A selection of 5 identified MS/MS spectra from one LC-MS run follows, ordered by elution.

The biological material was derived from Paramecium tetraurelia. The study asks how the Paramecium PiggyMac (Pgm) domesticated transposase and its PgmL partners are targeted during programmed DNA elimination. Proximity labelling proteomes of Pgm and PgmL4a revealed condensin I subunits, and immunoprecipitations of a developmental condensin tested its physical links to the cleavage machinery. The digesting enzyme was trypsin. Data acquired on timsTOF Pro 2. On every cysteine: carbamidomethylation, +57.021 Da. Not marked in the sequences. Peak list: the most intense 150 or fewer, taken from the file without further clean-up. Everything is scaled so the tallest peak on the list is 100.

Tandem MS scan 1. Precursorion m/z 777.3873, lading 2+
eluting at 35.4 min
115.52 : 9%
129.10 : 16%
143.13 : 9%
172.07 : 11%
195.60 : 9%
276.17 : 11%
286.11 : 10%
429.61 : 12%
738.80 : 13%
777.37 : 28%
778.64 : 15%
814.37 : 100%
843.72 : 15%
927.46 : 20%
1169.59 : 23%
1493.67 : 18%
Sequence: NGNVEIIPNEQGNR
Estimated confidence: fairly high
Peak labels: 172.07: b2; 286.11: b3; 814.37: y7; 927.46: y8; 1169.59: y10

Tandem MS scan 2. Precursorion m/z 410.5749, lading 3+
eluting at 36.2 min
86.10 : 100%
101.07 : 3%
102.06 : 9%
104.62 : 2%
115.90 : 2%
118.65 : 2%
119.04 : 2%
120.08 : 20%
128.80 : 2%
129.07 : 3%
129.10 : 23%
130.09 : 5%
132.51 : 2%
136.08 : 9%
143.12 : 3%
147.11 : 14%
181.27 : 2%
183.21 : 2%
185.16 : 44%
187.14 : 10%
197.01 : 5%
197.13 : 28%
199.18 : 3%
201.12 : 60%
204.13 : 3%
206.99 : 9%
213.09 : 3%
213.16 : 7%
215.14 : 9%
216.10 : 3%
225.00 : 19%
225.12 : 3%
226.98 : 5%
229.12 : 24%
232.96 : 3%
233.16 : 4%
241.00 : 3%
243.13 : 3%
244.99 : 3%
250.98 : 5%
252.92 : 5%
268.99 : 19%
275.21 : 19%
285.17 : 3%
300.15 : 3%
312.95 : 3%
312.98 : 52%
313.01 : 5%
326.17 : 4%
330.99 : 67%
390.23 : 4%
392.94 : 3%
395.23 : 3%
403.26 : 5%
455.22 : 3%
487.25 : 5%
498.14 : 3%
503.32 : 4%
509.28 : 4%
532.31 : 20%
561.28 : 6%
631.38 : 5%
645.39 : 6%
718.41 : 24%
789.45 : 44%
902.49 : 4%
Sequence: VIDLASQIDKK
Estimated confidence: high
Peak labels: 86.10: immonium L/I; 101.07: immonium Q; 129.10: y1-H2O; 130.09: y1-NH3; 147.11: y1; 185.16: a2; 213.16: b2; 275.21: y2; 300.15: int DLA; 390.23: y3; 395.23: y7++; 503.32: y4; 509.28: y9++; 631.38: y5; 718.41: y6; 789.45: y7

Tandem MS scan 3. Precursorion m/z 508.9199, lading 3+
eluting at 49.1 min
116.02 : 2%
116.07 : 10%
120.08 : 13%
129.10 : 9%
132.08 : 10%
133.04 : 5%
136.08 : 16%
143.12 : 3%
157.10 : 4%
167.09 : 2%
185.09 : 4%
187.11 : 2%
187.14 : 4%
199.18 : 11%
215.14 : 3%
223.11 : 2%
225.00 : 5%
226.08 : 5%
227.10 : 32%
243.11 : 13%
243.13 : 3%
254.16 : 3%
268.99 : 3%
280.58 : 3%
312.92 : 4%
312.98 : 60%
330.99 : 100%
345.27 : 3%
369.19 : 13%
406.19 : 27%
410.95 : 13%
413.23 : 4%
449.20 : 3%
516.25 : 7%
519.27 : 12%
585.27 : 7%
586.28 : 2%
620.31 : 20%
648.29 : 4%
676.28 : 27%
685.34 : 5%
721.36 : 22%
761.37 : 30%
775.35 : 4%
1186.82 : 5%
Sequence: NQPSTYLTTIACR
Estimated confidence: fairly high
Peak labels: 133.04: immonium C(cam); 136.08: immonium Y; 226.08: b2-NH3; 243.11: b2; 406.19: y3; 449.20: int PSTY; 519.27: y4; 620.31: y5; 721.36: y6

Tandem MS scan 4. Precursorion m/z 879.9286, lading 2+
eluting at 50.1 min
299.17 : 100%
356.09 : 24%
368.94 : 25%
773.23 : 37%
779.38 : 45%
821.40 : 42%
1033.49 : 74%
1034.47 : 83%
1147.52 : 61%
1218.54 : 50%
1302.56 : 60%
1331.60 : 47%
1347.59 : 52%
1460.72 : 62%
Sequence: NALLEANPDLDSETTR
Estimated confidence: fairly high
Peak labels: 299.17: b3; 821.40: y7; 1033.49: y9; 1147.52: y10; 1218.54: y11; 1347.59: y12

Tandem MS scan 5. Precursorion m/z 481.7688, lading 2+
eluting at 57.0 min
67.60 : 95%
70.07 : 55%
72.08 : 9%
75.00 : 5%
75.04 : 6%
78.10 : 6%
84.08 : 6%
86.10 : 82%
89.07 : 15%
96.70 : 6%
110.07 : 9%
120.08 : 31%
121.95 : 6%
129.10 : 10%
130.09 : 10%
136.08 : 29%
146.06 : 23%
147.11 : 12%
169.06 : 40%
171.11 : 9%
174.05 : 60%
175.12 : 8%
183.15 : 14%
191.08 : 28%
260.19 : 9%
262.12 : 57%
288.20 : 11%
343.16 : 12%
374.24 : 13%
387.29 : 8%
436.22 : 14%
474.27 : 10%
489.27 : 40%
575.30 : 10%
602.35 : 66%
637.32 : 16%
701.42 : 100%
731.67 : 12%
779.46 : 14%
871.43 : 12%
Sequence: NFVIDNIK
Estimated confidence: high
Peak labels: 72.08: immonium V; 84.08: immonium K-NH3; 86.10: immonium L/I; 120.08: immonium F; 129.10: y1-H2O; 130.09: y1-NH3; 147.11: y1; 260.19: y2; 262.12: b2; 343.16: int IDN; 374.24: y3; 474.27: b4; 489.27: y4; 602.35: y5; 701.42: y6